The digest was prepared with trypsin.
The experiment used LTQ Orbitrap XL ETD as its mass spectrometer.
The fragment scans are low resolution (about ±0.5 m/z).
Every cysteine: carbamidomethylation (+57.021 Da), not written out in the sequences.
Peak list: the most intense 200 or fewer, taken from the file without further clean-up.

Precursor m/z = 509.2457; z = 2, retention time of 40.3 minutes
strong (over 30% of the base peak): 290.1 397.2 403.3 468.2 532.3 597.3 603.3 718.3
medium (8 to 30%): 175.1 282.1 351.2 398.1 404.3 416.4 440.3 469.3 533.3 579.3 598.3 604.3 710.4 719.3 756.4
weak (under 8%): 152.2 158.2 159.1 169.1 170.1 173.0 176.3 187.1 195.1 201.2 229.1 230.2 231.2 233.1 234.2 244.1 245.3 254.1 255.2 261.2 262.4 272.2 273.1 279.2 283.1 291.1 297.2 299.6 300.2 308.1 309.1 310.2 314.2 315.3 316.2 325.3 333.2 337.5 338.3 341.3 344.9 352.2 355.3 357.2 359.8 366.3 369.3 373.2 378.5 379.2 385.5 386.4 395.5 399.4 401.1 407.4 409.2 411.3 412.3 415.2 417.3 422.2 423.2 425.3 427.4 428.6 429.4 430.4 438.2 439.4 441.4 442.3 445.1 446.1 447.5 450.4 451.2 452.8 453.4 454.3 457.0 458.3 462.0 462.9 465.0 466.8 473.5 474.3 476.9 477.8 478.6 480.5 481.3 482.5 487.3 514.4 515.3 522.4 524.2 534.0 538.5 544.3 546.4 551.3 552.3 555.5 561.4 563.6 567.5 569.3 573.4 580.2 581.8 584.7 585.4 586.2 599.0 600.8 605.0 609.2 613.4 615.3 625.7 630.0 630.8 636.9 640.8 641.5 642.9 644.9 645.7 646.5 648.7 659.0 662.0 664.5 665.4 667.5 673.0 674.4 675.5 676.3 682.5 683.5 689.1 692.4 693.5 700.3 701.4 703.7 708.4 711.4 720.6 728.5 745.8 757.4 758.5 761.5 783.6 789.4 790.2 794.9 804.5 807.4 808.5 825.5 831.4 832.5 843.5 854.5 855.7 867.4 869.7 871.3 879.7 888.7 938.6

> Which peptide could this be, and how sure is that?
EGLDAELDR
Estimated confidence: 99%

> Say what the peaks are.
{"532.3": "y4+", "403.3": "y3+", "603.3": "y5+", "468.2": "b5-H2O+", "397.2": "b4-H2O+", "718.3": "y6+", "597.3": "b6-H2O+", "290.1": "y2+", "533.3": "y4+ isotope", "604.3": "y5+ isotope", "719.3": "y6+ isotope", "282.1": "b3-H2O+", "710.4": "b7-H2O+", "398.1": "b4-H2O+ isotope", "404.3": "y3+ isotope", "469.3": "b5-H2O+ isotope", "598.3": "b6-H2O+ isotope", "416.4": "y7++", "175.1": "y1+", "415.2": "b4+", "514.4": "y4-H2O+", "831.4": "y7+", "300.2": "b3+", "585.4": "y5-H2O+", "615.3": "b6+", "359.8": "y6++", "711.4": "b7-H2O+ isotope", "187.1": "b2+", "586.2": "y5-H2O+ isotope", "515.3": "y4-H2O+ isotope", "832.5": "y7+ isotope"}

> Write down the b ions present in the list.
b2, b3, b4 and b6.

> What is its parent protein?
Chromatin target of PRMT1 protein C-terminal domain-containing protein (C3747_113g95, A0A2V2WIQ6), residues 197 to 205; it is shared, with other genes numbering 2.